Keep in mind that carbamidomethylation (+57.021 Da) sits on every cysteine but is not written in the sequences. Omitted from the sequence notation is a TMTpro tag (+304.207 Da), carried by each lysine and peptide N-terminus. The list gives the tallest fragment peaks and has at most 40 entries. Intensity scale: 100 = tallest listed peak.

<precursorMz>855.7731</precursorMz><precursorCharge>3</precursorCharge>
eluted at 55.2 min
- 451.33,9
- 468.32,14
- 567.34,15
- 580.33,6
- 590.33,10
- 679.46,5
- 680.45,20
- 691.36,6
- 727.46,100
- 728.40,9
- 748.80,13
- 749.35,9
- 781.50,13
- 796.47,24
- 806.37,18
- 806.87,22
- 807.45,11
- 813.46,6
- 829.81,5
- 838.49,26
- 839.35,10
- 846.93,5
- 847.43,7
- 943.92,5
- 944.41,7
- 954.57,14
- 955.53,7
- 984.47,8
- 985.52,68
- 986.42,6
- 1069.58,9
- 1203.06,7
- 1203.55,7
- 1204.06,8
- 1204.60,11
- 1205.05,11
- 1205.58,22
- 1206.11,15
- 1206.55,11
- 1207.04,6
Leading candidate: QASIYRDENDDFQVEK (90%)
PTMs: only the fixed ones
Molecular formula: C99[13C]14H175N25[15N]4O38
Theoretical neutral mass: 2564.3004 Da
Error: -1.1 ppm
Explained intensity: 21%
Cleavages seen: 7 of 15
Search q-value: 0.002
Precursor neutral mass: 2564.297 Da
Order taken from the database: Q1-Y5, R6-N9, F12-Q13
Peak labels: 806.87: b11^2 | 567.34: y11^3 | 954.57: y5 | 748.80: b10^2 | 1069.58: y6 | 451.33: y1 | 984.47: b14-18^2 | 944.41: b13^2 | 955.53: y5 M+1 | 580.33: y2 | 691.36: b9^2 | 679.46: y3

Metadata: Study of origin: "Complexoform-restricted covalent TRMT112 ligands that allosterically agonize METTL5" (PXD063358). Sampled organism(s): Homo sapiens. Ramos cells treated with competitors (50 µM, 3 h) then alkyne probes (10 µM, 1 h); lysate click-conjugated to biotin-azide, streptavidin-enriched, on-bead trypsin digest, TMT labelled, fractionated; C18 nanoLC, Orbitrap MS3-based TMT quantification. Conditions of this sample: strain: Ramos; material: cells; extract: streptavidin enrichment of probe-labelled proteins (protein-directed ABPP); method: TMT multiplex, MS3, Orbitrap; multiplexed conditions: DMSO or competitors FWG-1A, FWG-1B, FWG-2A, FWG-2B (50 µM, 3 h) followed by alkyne probes FWG-3A, FWG-3B, FWG-4A, FWG-4B (10 µM, 1 h); fraction: 05. Protein cleavage by trypsin. Fragmentation: CID. The fragment scans are low resolution (about ±0.5 m/z).